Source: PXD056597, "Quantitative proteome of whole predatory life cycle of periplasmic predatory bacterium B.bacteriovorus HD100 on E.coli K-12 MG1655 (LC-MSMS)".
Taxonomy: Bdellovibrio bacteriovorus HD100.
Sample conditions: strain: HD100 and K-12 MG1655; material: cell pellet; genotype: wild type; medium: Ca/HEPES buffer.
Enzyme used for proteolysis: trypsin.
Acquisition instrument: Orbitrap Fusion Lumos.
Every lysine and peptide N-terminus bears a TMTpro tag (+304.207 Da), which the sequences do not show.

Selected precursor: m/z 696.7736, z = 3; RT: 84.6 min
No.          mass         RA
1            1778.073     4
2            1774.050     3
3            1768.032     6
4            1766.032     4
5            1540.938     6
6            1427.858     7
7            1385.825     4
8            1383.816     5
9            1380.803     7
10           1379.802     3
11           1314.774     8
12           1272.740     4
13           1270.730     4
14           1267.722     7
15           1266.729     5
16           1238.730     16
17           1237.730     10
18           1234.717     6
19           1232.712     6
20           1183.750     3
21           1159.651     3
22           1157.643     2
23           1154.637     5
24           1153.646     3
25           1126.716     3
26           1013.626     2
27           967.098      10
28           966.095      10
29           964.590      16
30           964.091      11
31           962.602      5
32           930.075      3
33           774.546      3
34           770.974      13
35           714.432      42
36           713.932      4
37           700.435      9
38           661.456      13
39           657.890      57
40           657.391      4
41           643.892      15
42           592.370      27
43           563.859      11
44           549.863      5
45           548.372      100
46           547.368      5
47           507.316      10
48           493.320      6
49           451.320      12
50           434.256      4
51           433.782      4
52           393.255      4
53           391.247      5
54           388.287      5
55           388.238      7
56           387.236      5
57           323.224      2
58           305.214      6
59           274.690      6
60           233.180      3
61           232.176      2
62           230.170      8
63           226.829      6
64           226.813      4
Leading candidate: EKFLGMIIPK (99%)
Formula: C80[13C]21H169N15[15N]6O22S
Calculated monoisotopic mass: 2087.2998 Da
Matched intensity: 57%
Bond coverage: 9 of 9
Taxon: Bdellovibrio bacteriovorus
Observed mass: 2087.299 Da
Annotation:
  274.690 y2(2+)
  305.214 intact tag
  433.782 b2(2+)
  434.256 b1
  451.320 y1
  507.316 b3(2+)
  548.372 y2
  563.859 b4(2+)
  592.370 b5(2+)
  657.890 b6(2+)
  661.456 y3
  714.432 b7(2+)
  770.974 b8(2+)
  774.546 y4
  962.602 y6
  1013.626 b3
  1126.716 b4
  1314.774 b6
  1427.858 b7
  1540.938 b8